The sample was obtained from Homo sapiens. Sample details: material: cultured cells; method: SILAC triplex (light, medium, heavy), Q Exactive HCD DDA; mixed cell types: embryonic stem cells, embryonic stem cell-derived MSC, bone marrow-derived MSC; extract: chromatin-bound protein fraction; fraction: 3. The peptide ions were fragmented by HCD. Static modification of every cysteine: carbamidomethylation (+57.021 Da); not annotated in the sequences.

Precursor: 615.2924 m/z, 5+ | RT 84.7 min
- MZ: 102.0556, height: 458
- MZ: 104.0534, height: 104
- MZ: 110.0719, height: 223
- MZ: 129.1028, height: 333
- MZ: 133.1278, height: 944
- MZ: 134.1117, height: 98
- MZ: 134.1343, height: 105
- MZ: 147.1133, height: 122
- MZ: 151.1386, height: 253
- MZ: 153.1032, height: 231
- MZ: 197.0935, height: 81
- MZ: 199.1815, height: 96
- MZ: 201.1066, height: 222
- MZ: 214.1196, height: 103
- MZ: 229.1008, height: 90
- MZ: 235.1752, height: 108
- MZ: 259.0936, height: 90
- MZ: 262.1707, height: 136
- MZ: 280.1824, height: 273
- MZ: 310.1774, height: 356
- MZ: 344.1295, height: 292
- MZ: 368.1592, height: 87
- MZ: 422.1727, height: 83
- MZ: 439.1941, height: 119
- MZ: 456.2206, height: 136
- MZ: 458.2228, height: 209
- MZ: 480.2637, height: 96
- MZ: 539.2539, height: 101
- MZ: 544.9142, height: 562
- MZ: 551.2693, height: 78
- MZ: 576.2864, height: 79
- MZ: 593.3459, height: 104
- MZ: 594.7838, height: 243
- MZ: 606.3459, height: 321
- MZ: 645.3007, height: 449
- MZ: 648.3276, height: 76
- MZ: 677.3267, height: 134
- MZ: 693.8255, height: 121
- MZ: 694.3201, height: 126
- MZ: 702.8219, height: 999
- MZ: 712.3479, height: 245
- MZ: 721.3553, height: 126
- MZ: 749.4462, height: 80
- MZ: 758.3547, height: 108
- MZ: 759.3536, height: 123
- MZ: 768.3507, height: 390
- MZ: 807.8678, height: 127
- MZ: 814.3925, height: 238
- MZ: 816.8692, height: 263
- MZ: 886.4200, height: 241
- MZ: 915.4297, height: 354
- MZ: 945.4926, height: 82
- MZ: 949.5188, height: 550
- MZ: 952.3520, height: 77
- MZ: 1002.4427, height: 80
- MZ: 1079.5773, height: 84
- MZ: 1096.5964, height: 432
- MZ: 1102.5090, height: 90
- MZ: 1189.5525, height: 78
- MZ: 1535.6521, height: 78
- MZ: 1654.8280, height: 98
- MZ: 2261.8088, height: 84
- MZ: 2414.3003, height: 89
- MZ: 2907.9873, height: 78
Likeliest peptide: VNGNAVQLKEEEEPMDTSSVTHTEHYK
Assignment confidence: 99%
Next best: -
Modifications: none
Chemical formula: C129H202N36O49S
Precursor error: +3.7 ppm
Backbone bonds with an ion: 14 of 26
Protein match: Heterogeneous nuclear ribonucleoprotein R (HNRNPR, O43390)
Residues: 5-31
Species: Homo sapiens
Order not shown by the fragments: V1-N2, G3-A5, V6-E13, S19-V20, E24-H25
Annotated peaks:
- 702.8219: y12(2+)
- 544.9142: y14(3+)
- 102.0556: E immonium
- 645.3007: y11(2+)
- 768.3507: y13(2+)
- 310.1774: y2
- 915.4297: y7
- 129.1028: y1-H2O
- 344.1295: internal PMD
- 816.8692: y14(2+)
- 712.3479: b13-NH3(2+)
- 594.7838: y10(2+)
- 814.3925: y6
- 110.0719: H immonium
- 201.1066: internal PM-CO
- 458.2228: y7(2+)
- 456.2206: b5
- 677.3267: y5
- 807.8678: y14-H2O(2+)
- 694.3201: y12-NH3(2+)
- 147.1133: y1
- 693.8255: y12-H2O(2+)
- 439.1941: b5-NH3
- 104.0534: M immonium
- 214.1196: b2
- 229.1008: internal PM
- 259.0936: internal EE
- 368.1592: b4-NH3
- 197.0935: b2-NH3
- 576.2864: y4
- 551.2693: y9(2+)
- 1535.6521: y13
- 1189.5525: b22-H2O(2+)